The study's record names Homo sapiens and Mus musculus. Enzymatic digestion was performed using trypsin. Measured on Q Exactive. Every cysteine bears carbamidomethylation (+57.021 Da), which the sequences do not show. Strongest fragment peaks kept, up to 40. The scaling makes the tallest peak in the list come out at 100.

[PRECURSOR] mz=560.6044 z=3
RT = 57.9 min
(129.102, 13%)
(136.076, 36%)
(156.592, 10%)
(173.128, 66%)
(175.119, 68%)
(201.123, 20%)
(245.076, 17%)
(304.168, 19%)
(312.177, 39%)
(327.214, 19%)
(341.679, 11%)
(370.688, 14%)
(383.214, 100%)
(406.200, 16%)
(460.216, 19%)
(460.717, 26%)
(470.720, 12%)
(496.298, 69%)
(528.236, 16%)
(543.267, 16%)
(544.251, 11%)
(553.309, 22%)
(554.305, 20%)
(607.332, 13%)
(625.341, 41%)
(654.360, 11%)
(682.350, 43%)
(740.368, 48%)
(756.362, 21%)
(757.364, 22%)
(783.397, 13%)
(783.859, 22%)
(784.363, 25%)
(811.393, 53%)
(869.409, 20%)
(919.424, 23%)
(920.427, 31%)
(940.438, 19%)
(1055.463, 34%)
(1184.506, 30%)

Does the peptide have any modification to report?
No modification to report.

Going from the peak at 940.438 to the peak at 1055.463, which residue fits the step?
A gap of 115.025 fits aspartate (D), residue mass 115.027.

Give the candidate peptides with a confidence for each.
LGRPEEEEDELAHR
Assignment confidence: 0.99
Competing matches: n/a

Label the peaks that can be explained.
156.592 y2^2+ | 175.119 y1 | 245.076 internal-ED | 304.168 y5-18^2+ | 312.177 y2 | 327.214 b3 | 341.679 b6^2+ | 370.688 y6^2+ | 383.214 y3 | 406.200 b7^2+ | 470.720 b8^2+ | 496.298 y4 | 528.236 b9^2+ | 553.309 b5 | 607.332 y5-18 | 625.341 y5 | 654.360 a6 | 682.350 b6 | 740.368 y6 | 783.397 a7 | 783.859 y13^2+ | 784.363 y13^2+ isotope | 811.393 b7 | 869.409 y7 | 940.438 b8 | 1055.463 b9 | 1184.506 b10

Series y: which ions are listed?
y1, y2, y3, y4, y5, y6, y7 and y13.

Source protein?
Oxygen-dependent coproporphyrinogen-III oxidase, mitochondrial (CPOX, P36551, Homo sapiens), residues 113 to 126.